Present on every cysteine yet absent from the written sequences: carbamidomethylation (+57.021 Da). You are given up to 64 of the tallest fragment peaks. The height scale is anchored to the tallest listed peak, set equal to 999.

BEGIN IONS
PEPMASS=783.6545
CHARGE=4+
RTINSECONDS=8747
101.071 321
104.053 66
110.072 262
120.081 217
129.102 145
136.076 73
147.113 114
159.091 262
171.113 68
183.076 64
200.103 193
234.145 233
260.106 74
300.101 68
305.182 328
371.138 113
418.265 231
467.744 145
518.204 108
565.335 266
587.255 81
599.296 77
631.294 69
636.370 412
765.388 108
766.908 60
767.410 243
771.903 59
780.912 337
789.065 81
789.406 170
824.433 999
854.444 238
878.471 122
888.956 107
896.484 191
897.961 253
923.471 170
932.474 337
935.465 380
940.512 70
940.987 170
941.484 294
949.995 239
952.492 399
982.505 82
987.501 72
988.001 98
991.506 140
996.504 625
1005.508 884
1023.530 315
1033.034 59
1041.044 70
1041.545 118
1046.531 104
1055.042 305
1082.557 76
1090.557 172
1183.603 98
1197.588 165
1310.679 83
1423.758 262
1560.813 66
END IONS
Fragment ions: 147.113 y1+ +K | 234.145 y2+ +S | 305.182 y3+ +A | 418.265 y4+ +L | 565.335 y5+ +F | 636.370 y6+ +A | 767.410 y7+ +M | 824.433 y8+ +G | 952.492 y9+ +Q | 1023.530 y10+ +A | 896.484 b8+ | 1082.557 b9+ +W | 1197.588 b10+ +D | 599.296 b10++ | 1310.679 b11+ +L | 1423.758 b12+ +L | 1560.813 b13+ +H | 780.912 b13++ | 854.444 b14++ +F | 897.961 b15++ +S | 941.484 b16++ +S | 1005.508 b17++ +Q | 1055.042 b18++ +V | 1090.557 b19++ +A | 789.065 b21+++ +QG | 129.102 y1-H2O+ | 935.465 y9-NH3+ | 467.744 y9-H2O++ | 183.076 b2-H2O+ | 765.388 b7-H2O+ | 878.471 b8-H2O+ | 771.903 b13-H2O++ | 888.956 b15-H2O++ | 932.474 b16-H2O++ | 996.504 b17-H2O++ | 1046.531 b18-NH3++ | 171.113 int. VA | 200.103 int. AQ | 260.106 int. GMA | 101.071 immonium Q | 104.053 immonium M | 110.072 immonium H | 120.081 immonium F | 159.091 immonium W | 789.406 b21+++ M+1
Putative peptide: EASRPLELWDLLHFSSQVAQGMAFLASK
Assignment confidence: 0.99
Bond coverage: 20 of 27; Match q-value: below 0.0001; Species: Mus musculus; Measured neutral mass: 3130.589 Da; Residues whose order the peaks leave open: E1-L8

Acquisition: Biological source: Mus musculus. Sample details: genotype: wild type; material: spleen; extract: integral membrane fraction (carbonate-extracted); time: adult. Cleavage enzyme: trypsin.